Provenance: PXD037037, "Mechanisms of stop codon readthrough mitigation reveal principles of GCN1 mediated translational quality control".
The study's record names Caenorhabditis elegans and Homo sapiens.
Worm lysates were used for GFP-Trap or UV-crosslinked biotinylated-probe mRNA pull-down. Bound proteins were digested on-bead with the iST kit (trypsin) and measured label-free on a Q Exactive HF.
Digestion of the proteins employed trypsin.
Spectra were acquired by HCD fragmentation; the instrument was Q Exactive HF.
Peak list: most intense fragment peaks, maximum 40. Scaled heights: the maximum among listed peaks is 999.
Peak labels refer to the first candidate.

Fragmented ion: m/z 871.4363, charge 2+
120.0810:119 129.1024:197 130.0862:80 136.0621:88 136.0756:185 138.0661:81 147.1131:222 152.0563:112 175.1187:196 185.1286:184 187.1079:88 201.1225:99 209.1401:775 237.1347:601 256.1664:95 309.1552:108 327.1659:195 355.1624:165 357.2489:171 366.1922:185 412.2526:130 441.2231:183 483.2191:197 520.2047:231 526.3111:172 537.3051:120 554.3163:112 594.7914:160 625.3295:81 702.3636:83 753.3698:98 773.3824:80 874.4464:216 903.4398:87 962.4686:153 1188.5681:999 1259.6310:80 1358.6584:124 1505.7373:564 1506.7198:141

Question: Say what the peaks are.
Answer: 175.12 is y1 +R, 625.33 is y5, 962.47 is y8 +HAE, 1188.57 is y10 +PE, 594.79 is y10^2, 1358.66 is y12 +GI, 1505.74 is y13 +F, 753.37 is y13^2, 237.13 is b2 +HV, 441.22 is b4 +FG, 554.32 is b5 +I, 366.19 is b3-H2O, 209.14 is a2, 526.31 is a5, 201.12 is int(SL), 120.08 is immonium F, 136.08 is immonium Y

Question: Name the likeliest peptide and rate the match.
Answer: HVFGIPEHAESYSLR [near certain]

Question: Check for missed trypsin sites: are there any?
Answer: No.

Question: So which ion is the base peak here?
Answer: That's y10 at m/z 1188.5681, in other words the last 10 residues (PEHAESYSLR), charge 1+.

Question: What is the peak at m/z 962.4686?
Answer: Peak m/z 962.4686 -> y8: the last 8 residues (HAESYSLR), charge 1+.